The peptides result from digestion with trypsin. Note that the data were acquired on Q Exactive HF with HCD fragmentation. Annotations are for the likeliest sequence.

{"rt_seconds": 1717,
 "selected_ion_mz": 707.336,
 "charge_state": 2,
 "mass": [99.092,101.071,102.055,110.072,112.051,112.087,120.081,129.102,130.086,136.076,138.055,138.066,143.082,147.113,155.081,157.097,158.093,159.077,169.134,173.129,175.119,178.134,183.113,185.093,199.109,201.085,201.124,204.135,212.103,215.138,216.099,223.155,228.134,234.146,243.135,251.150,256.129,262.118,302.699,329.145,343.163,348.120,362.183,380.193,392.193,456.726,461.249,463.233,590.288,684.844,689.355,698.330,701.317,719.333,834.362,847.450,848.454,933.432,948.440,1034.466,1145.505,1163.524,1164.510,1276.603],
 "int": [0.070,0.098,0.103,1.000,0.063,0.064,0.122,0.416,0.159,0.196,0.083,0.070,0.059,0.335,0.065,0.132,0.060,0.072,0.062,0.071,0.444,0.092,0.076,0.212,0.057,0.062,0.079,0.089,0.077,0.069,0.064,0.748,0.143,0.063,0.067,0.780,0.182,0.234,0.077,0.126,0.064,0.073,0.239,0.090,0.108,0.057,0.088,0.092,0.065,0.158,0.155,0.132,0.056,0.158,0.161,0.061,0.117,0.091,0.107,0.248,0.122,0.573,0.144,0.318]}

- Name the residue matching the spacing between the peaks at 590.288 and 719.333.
  Spacing 129.045 -> glutamate (E), residue mass 129.043.

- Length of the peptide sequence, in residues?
  Its length is 12 residues.

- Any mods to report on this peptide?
  None to report.

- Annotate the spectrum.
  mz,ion
175.12,y(1)
461.25,y(4)
590.29,y(5)
719.33,y(6)
834.36,y(7)
933.43,y(8)
1034.47,y(9)
1163.52,y(10)
1276.60,y(11)
251.15,b(2)
380.19,b(3)
158.09,y(1)-NH3
701.32,y(6)-H2O
1145.51,y(10)-H2O
362.18,b(3)-H2O
463.23,b(4)-H2O
223.16,a(2)
698.33,prec-H2O++
173.13,int TV-CO
183.11,int TV-H2O
201.09,int EA
201.12,int TV
215.14,int LE-CO
216.10,int QS
243.14,int LE
329.15,int EAQ
101.07,Q immonium
102.06,E immonium
110.07,H immonium
112.09,R-NH3 immonium

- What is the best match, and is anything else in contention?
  {"HLETVDEEAQSR": "99%"}

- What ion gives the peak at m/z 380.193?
  Ion: b(3). m/z: 380.193. Corresponds to the first 3 residues (HLE), charge 1+.

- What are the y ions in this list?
  y1, y4, y5, y6, y7, y8, y9, y10 and y11.

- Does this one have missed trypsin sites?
  No.

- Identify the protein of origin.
  Dolichyl-phosphate-mannose--protein mannosyltransferase (CELE_Y65B4BL.4, Q9N304, Caenorhabditis elegans), residues 308 to 319.